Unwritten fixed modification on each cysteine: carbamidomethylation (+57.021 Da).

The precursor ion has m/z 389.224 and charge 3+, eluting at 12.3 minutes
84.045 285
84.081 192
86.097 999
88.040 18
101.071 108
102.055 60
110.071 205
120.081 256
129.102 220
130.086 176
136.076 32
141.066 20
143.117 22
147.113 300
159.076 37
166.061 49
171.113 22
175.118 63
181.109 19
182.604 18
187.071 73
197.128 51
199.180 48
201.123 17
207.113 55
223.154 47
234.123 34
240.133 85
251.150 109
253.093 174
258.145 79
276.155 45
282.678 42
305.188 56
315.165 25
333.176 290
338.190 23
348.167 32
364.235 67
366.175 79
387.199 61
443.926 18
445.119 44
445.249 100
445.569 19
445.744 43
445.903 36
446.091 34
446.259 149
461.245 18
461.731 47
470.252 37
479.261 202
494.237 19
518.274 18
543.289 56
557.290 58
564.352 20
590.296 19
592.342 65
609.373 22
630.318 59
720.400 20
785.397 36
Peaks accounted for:
| m/z | ion |
|---|---|
| 147.113 | y1 |
| 276.155 | y2 |
| 333.176 | y3 |
| 446.259 | y4 |
| 470.252 | y8^2+ |
| 364.235 | b3 |
| 479.261 | b4 |
| 240.133 | b4^2+ |
| 592.342 | b5 |
| 720.400 | b6 |
| 129.102 | y1-H2O |
| 130.086 | y1-NH3 |
| 258.145 | y2-H2O |
| 315.165 | y3-H2O |
| 557.290 | y5-NH3 |
| 785.397 | y7-NH3 |
| 461.731 | y8-NH3^2+ |
| 518.274 | y9-NH3^2+ |
| 461.245 | b4-H2O |
| 199.180 | a2 |
| 564.352 | a5 |
| 143.117 | int(IG-CO) |
| 159.076 | int(GE-CO) |
| 171.113 | int(IG) |
| 187.071 | int(GE) |
| 223.154 | int(LH-CO) |
| 251.150 | int(LH) |
| 253.093 | int(HD) |
| 366.175 | int(LHD) |
| 494.237 | int(HDLQ) |
| 84.045 | imm E-H2O |
| 84.081 | imm K-NH3 |
| 86.097 | imm L/I |
| 88.040 | imm D |
| 101.071 | imm Q |
| 102.055 | imm E |
| 110.071 | imm H |
Top hit: LLHDLQIGEK - 0.99
PTMs: none
Explained intensity: 78%
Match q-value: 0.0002
Observed mass: 1164.650 Da
Residues whose order the peaks leave open: none

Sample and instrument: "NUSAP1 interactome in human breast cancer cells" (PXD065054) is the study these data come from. Biological source: Homo sapiens. Digestion: trypsin. Acquired on Q Exactive HF with HCD.